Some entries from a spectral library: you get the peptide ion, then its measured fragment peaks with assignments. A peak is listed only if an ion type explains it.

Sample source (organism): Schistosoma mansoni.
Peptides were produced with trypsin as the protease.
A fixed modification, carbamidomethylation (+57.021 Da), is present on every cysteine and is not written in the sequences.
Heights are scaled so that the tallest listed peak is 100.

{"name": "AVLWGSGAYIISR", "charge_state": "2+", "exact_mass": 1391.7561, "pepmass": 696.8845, "peaks": [[1222.655, 10, "y11"], [1109.573, 41, "y10"], [923.493, 100, "y9"], [905.475, 8, "y9-H2O"], [866.474, 24, "y8"], [779.443, 17, "y7"], [651.380, 15, "y5"], [284.197, 10, "b3"], [175.119, 30, "y1"], [171.112, 49, "b2"], [159.091, 46, "imm(W)"], [143.118, 38, "a2"], [136.076, 42, "imm(Y)"]]}
Probability: 99%

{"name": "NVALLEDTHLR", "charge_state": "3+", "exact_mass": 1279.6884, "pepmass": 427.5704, "peaks": [[883.464, 73, "y7"], [865.450, 2, "y7-H2O"], [770.379, 100, "y6"], [753.360, 3, "y6-NH3"], [752.368, 10, "y6-H2O"], [641.338, 49, "y5"], [526.310, 58, "y4"], [483.182, 2, "internal EDTH"], [442.238, 6, "y7²⁺"], [425.261, 11, "y3"], [288.203, 14, "y2"], [285.156, 5, "b3"], [263.659, 2, "y4²⁺"], [243.134, 6, "internal LE"], [227.176, 3, "internal LL"], [215.139, 10, "internal LE-CO"], [214.118, 16, "b2"], [213.135, 2, "y3²⁺"], [199.181, 14, "internal LL-CO"], [197.093, 3, "b2-NH3"], [186.124, 86, "a2"], [185.129, 24, "internal AL"], [175.119, 19, "y1"], [157.134, 48, "internal AL-CO"], [110.072, 10, "imm(H)"], [102.055, 4, "imm(E)"]]}
Probability: 99%